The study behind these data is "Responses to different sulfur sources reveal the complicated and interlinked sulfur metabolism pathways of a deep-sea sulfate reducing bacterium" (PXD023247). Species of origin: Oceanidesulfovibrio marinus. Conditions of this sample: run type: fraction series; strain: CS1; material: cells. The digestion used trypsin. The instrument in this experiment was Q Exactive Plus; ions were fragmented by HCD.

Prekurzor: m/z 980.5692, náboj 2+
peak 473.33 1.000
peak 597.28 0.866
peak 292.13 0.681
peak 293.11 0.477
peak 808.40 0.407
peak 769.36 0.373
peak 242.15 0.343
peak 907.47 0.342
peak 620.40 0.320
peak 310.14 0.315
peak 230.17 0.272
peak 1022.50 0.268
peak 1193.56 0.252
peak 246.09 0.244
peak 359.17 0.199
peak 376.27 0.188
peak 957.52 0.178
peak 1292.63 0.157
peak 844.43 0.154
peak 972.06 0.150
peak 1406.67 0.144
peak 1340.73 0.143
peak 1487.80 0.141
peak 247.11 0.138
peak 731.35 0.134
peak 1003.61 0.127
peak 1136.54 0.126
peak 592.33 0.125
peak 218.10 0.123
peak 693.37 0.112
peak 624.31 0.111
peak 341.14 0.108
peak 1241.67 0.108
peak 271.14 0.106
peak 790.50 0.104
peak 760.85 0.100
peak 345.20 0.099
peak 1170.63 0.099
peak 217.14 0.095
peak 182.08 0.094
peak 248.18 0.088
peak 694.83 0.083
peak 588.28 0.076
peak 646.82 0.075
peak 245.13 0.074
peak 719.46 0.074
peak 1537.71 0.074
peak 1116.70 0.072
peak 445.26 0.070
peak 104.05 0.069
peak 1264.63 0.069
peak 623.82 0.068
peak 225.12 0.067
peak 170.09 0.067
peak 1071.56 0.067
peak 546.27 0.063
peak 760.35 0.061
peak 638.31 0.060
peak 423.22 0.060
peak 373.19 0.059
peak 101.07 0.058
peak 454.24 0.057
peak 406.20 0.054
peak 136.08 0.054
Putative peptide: [TMT6plex]-DSNGQLLGGVAVFPK[TMT6plex]
Est. probability: 0.99
Calculated mass: 1959.1195 Da; Precursor error: +2.2 ppm; Share of listed intensity explained: 32%; Cleavages seen: 11 of 14; Order not shown by the fragments: S2-N3, G4-Q5
Annotated peaks: [(101.07, "immonium Q"), (230.17, "tag ion"), (345.20, "b1"), (376.27, "y1"), (473.33, "y2"), (546.27, "b3"), (620.40, "y3"), (719.46, "y4"), (731.35, "b5"), (790.50, "y5"), (844.43, "b6"), (957.52, "b7"), (972.06, "prec-NH3 2+"), (1003.61, "y8"), (1071.56, "b9"), (1116.70, "y9"), (1170.63, "b10"), (1241.67, "b11"), (1340.73, "b12"), (1487.80, "b13")]